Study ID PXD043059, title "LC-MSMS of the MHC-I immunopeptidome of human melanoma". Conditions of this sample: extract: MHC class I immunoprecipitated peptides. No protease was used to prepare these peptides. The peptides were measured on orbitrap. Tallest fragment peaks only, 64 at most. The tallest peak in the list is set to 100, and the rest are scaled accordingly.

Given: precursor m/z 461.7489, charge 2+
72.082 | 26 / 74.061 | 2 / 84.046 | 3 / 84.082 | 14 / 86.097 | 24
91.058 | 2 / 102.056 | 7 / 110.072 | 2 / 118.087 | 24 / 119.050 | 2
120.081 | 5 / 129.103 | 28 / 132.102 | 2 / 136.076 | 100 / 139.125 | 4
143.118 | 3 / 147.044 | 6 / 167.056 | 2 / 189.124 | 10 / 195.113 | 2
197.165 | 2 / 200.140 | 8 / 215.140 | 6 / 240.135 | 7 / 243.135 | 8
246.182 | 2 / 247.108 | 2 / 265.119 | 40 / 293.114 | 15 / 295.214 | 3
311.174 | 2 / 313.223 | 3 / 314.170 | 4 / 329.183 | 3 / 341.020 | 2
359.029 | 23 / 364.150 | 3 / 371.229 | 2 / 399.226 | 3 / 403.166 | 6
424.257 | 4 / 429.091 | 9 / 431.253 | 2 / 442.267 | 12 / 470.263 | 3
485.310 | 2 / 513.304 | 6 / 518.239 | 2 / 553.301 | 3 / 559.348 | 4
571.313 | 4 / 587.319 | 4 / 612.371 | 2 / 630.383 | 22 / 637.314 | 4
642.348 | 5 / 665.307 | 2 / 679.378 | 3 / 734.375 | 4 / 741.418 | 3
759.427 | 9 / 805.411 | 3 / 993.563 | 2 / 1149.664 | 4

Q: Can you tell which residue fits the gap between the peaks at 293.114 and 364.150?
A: The observed gap, 71.036, agrees with the residue mass of alanine (A), 71.037.

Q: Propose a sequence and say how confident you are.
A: YEAKLEAV (99%)

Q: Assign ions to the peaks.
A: y1 = 118.087, y2 = 189.124, y4 = 431.253, y5 = 559.348, y6 = 630.383, y7 = 759.427, b2 = 293.114, b3 = 364.150, b6 = 734.375, b7 = 805.411, y6-H2O = 612.371, y7-H2O = 741.418, b5-H2O = 587.319, a2 = 265.119, int AK = 200.140, int LE-CO = 215.140, int LE = 243.135, int EAK-H2O = 311.174, int AKL = 313.223, int LEA = 314.170, int EAK = 329.183, int KLE = 371.229, int EAKL = 442.267, Imm-V = 72.082, Imm-E-H2O = 84.046, Imm-K-NH3 = 84.082, Imm-L/I = 86.097, Imm-E = 102.056, Imm-Y = 136.076

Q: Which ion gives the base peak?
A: Identity of m/z 136.076: Imm-Y - the immonium ion of tyrosine.

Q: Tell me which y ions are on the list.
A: y1, y2, y4, y5, y6 and y7.